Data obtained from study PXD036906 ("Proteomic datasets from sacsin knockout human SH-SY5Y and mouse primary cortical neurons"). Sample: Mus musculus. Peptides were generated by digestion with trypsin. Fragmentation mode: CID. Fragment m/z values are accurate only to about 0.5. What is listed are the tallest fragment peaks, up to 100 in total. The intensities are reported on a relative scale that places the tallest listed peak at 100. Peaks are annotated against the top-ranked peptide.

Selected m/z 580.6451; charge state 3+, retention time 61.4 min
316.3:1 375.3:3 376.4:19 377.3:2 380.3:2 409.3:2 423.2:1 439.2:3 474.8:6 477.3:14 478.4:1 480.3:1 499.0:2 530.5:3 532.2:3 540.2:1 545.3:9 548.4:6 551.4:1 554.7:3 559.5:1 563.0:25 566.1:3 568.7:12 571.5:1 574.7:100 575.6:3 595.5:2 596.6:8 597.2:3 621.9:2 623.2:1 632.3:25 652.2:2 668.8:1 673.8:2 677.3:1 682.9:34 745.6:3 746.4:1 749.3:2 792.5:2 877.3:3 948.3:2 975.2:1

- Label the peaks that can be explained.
  574.7 (precursor-H2O+++), 682.9 (b10++), 632.3 (b9++), 376.4 (y1), 477.3 (y2), 474.8 (b6++), 548.4 (y3), 439.2 (b5++), 532.2 (b7++), 877.3 (b5), 530.5 (y3-H2O), 377.3 (y1 M+1), 478.4 (y2 M+1)

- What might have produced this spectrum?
  (tmt)-NEYLQADEATK(tmt)
Match confidence: 0.99
Alternative assignments: n/a

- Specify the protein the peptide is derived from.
  E3 ubiquitin-protein ligase RNF14 (Rnf14, Q9JI90), residues 363 to 373.

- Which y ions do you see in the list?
  y1, y2 and y3.

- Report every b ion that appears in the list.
  b5, b6, b7, b9 and b10.